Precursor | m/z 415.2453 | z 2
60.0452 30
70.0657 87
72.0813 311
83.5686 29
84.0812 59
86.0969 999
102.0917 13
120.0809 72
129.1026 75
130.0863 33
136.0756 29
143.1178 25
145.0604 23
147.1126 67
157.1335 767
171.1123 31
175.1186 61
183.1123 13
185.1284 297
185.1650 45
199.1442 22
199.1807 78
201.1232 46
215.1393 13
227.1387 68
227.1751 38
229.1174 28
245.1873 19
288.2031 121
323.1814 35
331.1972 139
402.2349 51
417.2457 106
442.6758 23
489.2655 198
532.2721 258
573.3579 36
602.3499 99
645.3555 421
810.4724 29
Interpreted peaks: 175.12: y1 | 288.20: y2 | 417.25: y3 | 532.27: y4 | 645.36: y5 | 323.18: y5++ | 185.13: b2 | 157.13: a2 | 199.18: internal LL-CO | 201.12: internal LD-CO | 227.18: internal LL | 229.12: internal LD | 86.10: Imm-L/I
Best match: ALLDELR
Confidence in the match: highly likely, 90%
Modified residues: none | Formula: C36H64N10O12 | Monoisotopic mass: 828.4705 Da | Error: +6.7 ppm | Backbone bonds with an ion: 5 of 6 | Stretches of unproven order: A1-L2

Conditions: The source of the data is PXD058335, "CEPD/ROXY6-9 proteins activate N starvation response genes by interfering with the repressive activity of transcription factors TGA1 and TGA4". Species sampled: Arabidopsis thaliana. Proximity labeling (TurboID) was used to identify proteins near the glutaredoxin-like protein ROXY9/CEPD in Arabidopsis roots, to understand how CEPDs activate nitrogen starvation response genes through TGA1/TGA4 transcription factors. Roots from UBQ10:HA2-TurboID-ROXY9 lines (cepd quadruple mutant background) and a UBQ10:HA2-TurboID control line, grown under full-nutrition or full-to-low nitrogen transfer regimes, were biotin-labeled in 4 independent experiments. Proteolysis was carried out with trypsin. Acquired on Q Exactive HF. Processing: isotope clusters collapsed and converted to charge 1; other peaks left as measured.